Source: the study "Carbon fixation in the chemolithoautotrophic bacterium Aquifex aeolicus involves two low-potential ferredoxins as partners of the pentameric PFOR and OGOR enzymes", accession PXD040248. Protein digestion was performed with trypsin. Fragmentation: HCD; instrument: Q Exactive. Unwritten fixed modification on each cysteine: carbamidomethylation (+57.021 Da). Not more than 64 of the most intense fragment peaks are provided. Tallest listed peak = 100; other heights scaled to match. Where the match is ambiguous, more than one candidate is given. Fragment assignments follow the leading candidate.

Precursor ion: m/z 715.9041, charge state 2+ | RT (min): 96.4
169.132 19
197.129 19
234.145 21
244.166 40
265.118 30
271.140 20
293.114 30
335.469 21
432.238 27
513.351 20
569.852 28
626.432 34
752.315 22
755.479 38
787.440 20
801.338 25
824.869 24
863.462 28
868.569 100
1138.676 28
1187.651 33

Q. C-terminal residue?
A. K, that is, lysine.

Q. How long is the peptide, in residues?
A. It contains 12 residues.

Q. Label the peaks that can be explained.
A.
244.17: y2 +PK
513.35: y4 +RI
626.43: y5 +I
755.48: y6 +E
868.57: y7 +L
569.85: y10++ +NGV
293.11: b2 +YE
1187.65: b10
265.12: a2
271.14: int NGV

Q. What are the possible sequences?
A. YENGVLEIRIPK
Match confidence: 0.99
Lower-ranked matches: none

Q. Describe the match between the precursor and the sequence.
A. The calculated value is m/z 715.9037, and the resulting error is +0.5 ppm.

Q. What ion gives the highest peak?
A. m/z 868.569, ion y7, the last 7 residues (LEIRIPK), charge 1+.

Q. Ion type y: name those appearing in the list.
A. y2, y4, y5, y6, y7 and y10.

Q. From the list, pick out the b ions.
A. b2 and b10.